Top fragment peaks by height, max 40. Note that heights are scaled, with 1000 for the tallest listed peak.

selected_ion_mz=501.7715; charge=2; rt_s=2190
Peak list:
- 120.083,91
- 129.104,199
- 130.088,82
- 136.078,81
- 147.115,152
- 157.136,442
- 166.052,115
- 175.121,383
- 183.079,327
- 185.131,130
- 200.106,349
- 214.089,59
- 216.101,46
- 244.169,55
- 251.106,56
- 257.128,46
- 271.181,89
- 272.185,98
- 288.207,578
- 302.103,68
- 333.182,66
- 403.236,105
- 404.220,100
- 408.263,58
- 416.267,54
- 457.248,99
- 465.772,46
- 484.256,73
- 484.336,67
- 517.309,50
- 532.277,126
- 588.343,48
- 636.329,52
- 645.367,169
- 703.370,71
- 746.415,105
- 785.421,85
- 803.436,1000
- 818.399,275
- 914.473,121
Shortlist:
- AQGTLEDLR (confidence 99%)
Mods: none
Monoisotopic mass: 1001.5142 Da
Precursor error: +14.2 ppm
Cleavages seen: 7 of 8
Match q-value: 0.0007
Organism: Carnobacterium maltaromaticum
Matched peaks:
- 175.121: y1
- 288.207: y2
- 403.236: y3
- 532.277: y4
- 645.367: y5
- 746.415: y6
- 803.436: y7
- 200.106: b2
- 257.128: b3
- 271.181: y2-17
- 785.421: y7-18
- 914.473: y8-17
- 457.248: y8-18^2
- 183.079: b2-17
Likely also present: ALDDAIAADK (2+), giving y1 147.115, b2 185.131, y3 333.182, y4 404.220, y5 517.309, y6 588.343, y7 703.370, y8 818.399

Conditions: Sample conditions: material: bacterial cells; medium: meat simulation medium; time: exponential growth phase. Proteolysis was carried out with trypsin. The measurements used Q Exactive HF-X as the mass spectrometer and HCD for fragmentation.